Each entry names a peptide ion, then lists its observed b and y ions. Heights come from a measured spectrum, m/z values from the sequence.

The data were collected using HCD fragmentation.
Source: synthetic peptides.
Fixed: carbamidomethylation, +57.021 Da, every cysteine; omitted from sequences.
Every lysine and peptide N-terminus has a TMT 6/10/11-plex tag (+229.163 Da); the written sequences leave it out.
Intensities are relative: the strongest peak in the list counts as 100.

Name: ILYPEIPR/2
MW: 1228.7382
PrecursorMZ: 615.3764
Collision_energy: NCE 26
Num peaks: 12
175.119 15 y1
272.172 22 y2
343.254 60 b1
385.256 100 y3
456.338 35 b2
611.351 30 y5
619.402 43 b3
774.414 25 y6
845.497 81 b5
887.499 49 y7
958.581 37 b6
1055.634 3 b7

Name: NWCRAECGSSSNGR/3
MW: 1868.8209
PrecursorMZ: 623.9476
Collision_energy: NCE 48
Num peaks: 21
175.119 86 y1
232.140 23 y2
344.213 100 b1
346.183 16 y3
423.716 16 b4++
433.215 20 y4
520.247 27 y5
523.756 18 b6++
530.292 53 b2
590.760 4 y11++
603.771 9 b7++
607.279 25 y6
632.282 14 b8++
664.301 52 y7
675.798 10 b9++
690.323 28 b3
719.314 8 b10++
763.815 6 y13++
824.332 45 y8
953.374 20 y9
1024.411 28 y10

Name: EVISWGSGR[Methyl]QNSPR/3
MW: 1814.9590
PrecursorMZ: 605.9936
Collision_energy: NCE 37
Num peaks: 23
175.119 97 y1
272.172 32 y2
301.156 8 y5++
359.204 20 y3
359.213 65 b1
414.725 5 y7++
458.281 71 b2
473.247 31 y4
486.752 9 y9++
571.365 71 b3
579.792 10 y10++
601.305 52 y5
608.338 32 b9++
623.308 32 y11++
658.397 100 b4
679.850 34 y12++
729.384 60 y13++
729.389 28 b11++
772.905 37 b12++
821.431 19 b13++
844.477 11 b5
901.498 12 b6
988.530 5 b7

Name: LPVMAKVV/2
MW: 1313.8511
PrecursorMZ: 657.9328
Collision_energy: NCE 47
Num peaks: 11
343.254 100 b1
440.307 15 b2
539.375 17 b3
549.859 3 b6++
574.413 21 y3
645.450 23 y4
670.416 15 b4
741.453 6 b5
776.490 18 y5
875.559 5 y6
972.611 17 y7